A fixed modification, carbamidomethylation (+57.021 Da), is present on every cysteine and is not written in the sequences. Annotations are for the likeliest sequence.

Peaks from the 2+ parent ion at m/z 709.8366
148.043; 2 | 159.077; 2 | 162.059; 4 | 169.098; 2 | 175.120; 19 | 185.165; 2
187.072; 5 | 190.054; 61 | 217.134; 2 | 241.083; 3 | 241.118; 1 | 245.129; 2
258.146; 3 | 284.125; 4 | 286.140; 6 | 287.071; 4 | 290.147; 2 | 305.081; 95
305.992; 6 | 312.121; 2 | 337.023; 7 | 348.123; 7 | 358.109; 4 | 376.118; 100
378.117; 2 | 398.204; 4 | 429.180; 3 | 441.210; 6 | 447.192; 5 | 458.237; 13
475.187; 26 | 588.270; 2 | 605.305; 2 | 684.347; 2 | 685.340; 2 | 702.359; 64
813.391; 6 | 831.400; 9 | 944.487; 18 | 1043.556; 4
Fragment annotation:
int DA-CO 159.077
a1 162.059
int PA 169.098
y1 175.120
int DA 187.072
b1 190.054
int PF-CO 217.134
b2-CH4SO 241.083
int PF 245.129
int PAD 284.125
int DAV 286.140
b2-H2O 287.071
y2 290.147
b2 305.081
b3-CH4SO 312.121
a3 348.123
b3-H2O 358.109
b3 376.118
y4-NH3 441.210
a4 447.192
y4 458.237
b4 475.187
b5 588.270
y5 605.305
y6-H2O 684.347
y6 702.359
y7-H2O 813.391
y7 831.400
y8 944.487
y9 1043.556
Suggested sequence: (ac)-M(ox)DAVLEPFPADR (prob. 99%)
Molecular formula: C62H95N15O21S
Explained intensity: 94%
Bonds covered: 10 of 11
Organism: Homo sapiens
Order taken from the database: P9-A10

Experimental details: The sample is from Homo sapiens. Cleavage enzyme: trypsin. MS/MS fragmentation: HCD.